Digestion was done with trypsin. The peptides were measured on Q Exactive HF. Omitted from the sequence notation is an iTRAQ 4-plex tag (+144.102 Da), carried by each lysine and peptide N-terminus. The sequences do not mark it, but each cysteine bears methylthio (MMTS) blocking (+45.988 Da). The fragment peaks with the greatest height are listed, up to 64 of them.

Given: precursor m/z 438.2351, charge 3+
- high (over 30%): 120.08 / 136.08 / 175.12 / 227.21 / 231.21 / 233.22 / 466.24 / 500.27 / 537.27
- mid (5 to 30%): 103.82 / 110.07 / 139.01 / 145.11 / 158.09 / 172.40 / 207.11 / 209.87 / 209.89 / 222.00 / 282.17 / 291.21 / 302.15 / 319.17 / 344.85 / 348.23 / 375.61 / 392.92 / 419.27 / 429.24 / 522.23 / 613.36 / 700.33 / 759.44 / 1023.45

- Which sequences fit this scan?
  HFALYAFSGR 99%

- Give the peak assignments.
  immonium Y at 136.08 | y(5) at 537.27 | b(3) at 500.27 | y(4) at 466.24 | immonium F at 120.08 | y(1) at 175.12 | b(4) at 613.36 | whole tag at 145.11 | y(3) at 319.17 | b(2) at 429.24 | y(6) at 700.33 | b(1) at 282.17 | y(1)-NH3 at 158.09 | y(3)-NH3 at 302.15 | immonium H at 110.07